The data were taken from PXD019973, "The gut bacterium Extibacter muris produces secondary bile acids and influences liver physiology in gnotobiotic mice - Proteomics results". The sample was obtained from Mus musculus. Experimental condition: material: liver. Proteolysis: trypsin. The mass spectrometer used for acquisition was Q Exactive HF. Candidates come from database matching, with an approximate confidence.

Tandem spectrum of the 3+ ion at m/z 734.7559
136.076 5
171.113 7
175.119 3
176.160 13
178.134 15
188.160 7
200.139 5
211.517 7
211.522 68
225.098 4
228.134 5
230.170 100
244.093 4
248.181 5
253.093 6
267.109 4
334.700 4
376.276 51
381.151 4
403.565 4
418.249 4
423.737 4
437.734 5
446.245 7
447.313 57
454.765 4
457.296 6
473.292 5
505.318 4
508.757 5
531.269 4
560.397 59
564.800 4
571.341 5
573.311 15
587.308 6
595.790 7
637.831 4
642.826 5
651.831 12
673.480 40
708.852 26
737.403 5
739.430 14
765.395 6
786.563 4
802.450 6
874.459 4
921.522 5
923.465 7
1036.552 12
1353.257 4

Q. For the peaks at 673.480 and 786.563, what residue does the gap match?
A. The gap equals 113.083 and corresponds to leucine or isoleucine (L/I), which has a residue mass of 113.084.

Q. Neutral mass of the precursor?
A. 2201.246 Da, found by subtracting 1.00728 from the m/z and multiplying the difference by 3.

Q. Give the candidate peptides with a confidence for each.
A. LGETYK[+229.1629]DHENIIIAK[+229.1629]
Estimated probability: 99%

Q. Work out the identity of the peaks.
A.
136.08	imm. Y
171.11	b(2)
200.14	int. NI-CO
225.10	int. DH-CO
228.13	int. NI
230.17	whole tag
244.09	int. EN
253.09	int. DH
267.11	int. HE
376.28	y(1)
381.15	int. HEN
447.31	y(2)
473.29	int. K[+229.1629]D
560.40	y(3)
587.31	b(8)(2+)
642.83	b(9)-H2O(2+)
651.83	b(9)(2+)
673.48	y(4)
708.85	b(10)(2+)
737.40	int. TYK[+229.1629]D
765.40	b(11)(2+)
786.56	y(5)
921.52	b(6)
1036.55	b(7)

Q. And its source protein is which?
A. Protein disulfide-isomerase (P4hb, P09103), residues 412 to 426.

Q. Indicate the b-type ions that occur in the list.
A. b2, b6, b7, b8, b9, b10 and b11.

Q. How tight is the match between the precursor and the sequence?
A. The m/z should be 734.7560 in theory, so the error is -0.1 ppm.